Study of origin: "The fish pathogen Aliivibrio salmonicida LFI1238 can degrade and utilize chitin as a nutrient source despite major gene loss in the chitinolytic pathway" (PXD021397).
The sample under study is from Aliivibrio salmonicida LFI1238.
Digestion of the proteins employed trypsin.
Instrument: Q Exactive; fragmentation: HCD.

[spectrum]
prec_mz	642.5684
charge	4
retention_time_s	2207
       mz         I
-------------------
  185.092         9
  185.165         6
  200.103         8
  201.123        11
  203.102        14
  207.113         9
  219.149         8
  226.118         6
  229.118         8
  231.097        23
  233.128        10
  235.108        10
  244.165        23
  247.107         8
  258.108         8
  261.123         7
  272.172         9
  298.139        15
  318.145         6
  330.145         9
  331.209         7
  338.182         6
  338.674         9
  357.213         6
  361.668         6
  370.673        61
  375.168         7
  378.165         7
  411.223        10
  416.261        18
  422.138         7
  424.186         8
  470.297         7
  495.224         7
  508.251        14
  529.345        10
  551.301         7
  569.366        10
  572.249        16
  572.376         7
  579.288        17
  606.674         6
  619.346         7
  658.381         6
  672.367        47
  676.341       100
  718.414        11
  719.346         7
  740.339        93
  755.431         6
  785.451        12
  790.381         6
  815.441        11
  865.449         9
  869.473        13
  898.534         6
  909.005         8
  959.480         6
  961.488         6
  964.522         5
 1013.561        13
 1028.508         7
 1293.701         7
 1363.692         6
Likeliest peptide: IDKIVADNPYYAYTTVPASM[Oxidation]YR 90%
Modified residues: oxidation on M20
Monoisotopic mass: 2566.2414 Da
Mass error: +1.2 ppm
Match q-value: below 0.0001
Organism: Aliivibrio salmonicida
Order not fixed by the main ion series: I1-D2, A6-D7, P9-A12, Y13-V16, P17-A18, S19-M20, Y21-R22
Interpreted peaks: y2+ at 338.18; y4+ at 572.25; y6+ at 740.34; y6++ at 370.67; b2+ at 229.12; b3+ at 357.21; b4+ at 470.30; b5+ at 569.37; b7+ at 755.43; b8+ at 869.47; b12+ at 1363.69; y4-CH4SO+ at 508.25; y5-CH4SO+ at 579.29; y6-CH4SO+ at 676.34; y6-CH4SO++ at 338.67; y6-H2O++ at 361.67; a2+ at 201.12; int(NPY) at 375.17; int(PYY) at 424.19; int(PYYA) at 495.22
Apparently also in the isolation window: TAVDLLPETVAR/2 at m/z 642.86, with y6+ at 672.37; y7+ at 785.45; y8+ at 898.53; y9+ at 1013.56